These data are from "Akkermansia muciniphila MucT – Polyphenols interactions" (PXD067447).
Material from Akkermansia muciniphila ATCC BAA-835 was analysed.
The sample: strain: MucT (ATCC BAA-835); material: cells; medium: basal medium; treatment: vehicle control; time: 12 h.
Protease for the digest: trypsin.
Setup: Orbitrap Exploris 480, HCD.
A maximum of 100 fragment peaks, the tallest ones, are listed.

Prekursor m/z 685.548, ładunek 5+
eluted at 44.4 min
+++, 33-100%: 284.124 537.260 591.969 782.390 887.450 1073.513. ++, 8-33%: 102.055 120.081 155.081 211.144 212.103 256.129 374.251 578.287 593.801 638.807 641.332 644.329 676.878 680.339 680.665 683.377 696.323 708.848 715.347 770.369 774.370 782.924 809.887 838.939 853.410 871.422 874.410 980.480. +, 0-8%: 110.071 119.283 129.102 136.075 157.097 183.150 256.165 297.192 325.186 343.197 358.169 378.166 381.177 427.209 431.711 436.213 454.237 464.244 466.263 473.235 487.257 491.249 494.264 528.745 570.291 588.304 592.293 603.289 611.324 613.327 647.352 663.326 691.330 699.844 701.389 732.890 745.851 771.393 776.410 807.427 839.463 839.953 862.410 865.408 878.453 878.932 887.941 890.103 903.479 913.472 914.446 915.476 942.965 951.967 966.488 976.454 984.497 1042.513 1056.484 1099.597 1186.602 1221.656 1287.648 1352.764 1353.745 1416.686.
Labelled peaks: 374.251 = y3 +ARK, 592.293 = y5 +CD, 663.326 = y6 +A, 776.410 = y7 +L, 913.472 = y8 +H, 1042.513 = y9 +E, 603.289 = y10^2+ +Y, 638.807 = y11^2+ +A, 696.323 = y12^2+ +D, 745.851 = y13^2+ +V, 774.370 = y14^2+ +G, 809.887 = y15^2+ +A, 874.410 = y16^2+ +E, 691.330 = y20^3+, 157.097 = b2 +VG, 256.165 = b3 +V, 343.197 = b4 +S, 644.329 = b7 +PFG, 1099.597 = b10 +IWR, 1352.764 = b13 +PGV, 676.878 = b13^2+, 903.479 = b18^2+, 865.408 = y16-H2O^2+, 325.186 = b4-H2O, 129.102 = a2, 212.103 = internal-PGG, 102.055 = imm. E, 110.071 = imm. H, 120.081 = imm. F, 136.075 = imm. Y
Leading candidate: VGVSPFGIWRPGVPGGIEAGVDAYEHLACDARK, 0.90
PTMs: none; Molecular formula: C154H235N43O44S; Calculated monoisotopic mass: 3422.7194 Da; Share of listed intensity explained: 22%; Bonds covered: 19 of 32; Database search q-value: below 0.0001; Measured neutral mass: 3422.704 Da; Residues the ladder does not order: V1-G2, P5-G7, I8-R10, P11-V13, P14-I17, C29-D30, A31-K33